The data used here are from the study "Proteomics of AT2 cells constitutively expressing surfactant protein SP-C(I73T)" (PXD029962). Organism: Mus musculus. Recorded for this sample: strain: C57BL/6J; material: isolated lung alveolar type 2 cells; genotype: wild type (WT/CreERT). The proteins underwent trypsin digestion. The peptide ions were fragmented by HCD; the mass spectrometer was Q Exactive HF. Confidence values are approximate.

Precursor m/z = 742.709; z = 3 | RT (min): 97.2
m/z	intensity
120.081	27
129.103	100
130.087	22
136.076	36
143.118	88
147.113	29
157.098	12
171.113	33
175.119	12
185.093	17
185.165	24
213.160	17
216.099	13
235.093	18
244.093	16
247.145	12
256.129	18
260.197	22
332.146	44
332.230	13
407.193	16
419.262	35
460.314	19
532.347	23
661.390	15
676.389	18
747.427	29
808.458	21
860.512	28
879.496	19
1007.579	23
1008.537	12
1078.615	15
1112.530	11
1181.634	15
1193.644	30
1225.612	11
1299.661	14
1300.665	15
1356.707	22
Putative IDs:
1) GIVDQSQQAYQEAFEISK(cam)K, probability 90%
Mods: carbamidomethylation on K18
Calculated monoisotopic mass: 2225.0964 Da
Matched intensity: 60%
Bonds covered: 10 of 18
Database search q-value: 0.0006
Source protein: 14-3-3 protein zeta/delta (Ywhaz, P63101)
Neutral mass: 2225.105 Da
Identified fragments:
* 120.081 = imm F
* 129.103 = y1-H2O
* 130.087 = y1-NH3
* 136.076 = imm Y
* 143.118 = a2
* 147.113 = y1
* 171.113 = b2
* 185.165 = internal-IV-CO
* 213.160 = internal-IV
* 216.099 = internal-QS
* 244.093 = internal-DQ
* 332.230 = y2
* 419.262 = y3
* 532.347 = y4
* 661.390 = y5
* 808.458 = y6
* 879.496 = y7
* 1008.537 = y8
* 1299.661 = y10
* 1300.665 = y10 iso1